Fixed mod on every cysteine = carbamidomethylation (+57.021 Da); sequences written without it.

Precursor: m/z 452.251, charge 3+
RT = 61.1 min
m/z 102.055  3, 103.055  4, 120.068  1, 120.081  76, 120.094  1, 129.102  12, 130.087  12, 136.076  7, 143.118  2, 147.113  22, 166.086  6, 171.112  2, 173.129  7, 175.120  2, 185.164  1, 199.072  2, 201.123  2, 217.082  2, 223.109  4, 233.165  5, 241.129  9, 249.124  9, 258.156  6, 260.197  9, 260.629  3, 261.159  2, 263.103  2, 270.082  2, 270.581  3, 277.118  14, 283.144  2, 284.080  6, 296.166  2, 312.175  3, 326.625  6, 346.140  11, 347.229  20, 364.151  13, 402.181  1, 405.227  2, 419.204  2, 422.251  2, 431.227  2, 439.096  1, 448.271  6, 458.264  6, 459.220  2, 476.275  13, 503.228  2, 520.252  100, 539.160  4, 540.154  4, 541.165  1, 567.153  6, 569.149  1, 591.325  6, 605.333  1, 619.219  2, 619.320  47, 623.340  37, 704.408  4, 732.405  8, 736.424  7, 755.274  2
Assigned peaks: 102.06: imm(E) | 120.08: imm(F) | 129.10: y(1)-H2O | 130.09: y(1)-NH3 | 147.11: y(1) | 173.13: int. SL-CO | 199.07: int. ES-H2O | 201.12: int. SL | 217.08: int. ES | 233.17: int. LF-CO | 241.13: b(2)-NH3 | 249.12: int. FE-CO | 258.16: b(2) | 260.20: y(2) | 260.63: b(4) 2+ | 261.16: int. LF | 263.10: int. FD | 277.12: int. FE | 312.18: y(5) 2+ | 346.14: int. FES-H2O | 347.23: y(3) | 364.15: int. FES | 405.23: b(3) | 419.20: int. RFD | 458.26: y(4)-H2O | 476.28: y(4) | 503.23: b(4)-NH3 | 520.25: b(4) | 591.33: a(5) | 605.33: y(5)-H2O | 619.32: b(5) | 623.34: y(5) | 704.41: a(6) | 732.41: b(6) | 736.42: y(6)
Call: TRFDVLFESLK, secure
Mods: none | Elemental formula: C63H99N15O18 | Cleavages seen: 9 of 10 | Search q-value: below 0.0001 | Neutral mass: 1353.731 Da

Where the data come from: Digestion: trypsin. Ion dissociation was performed by HCD.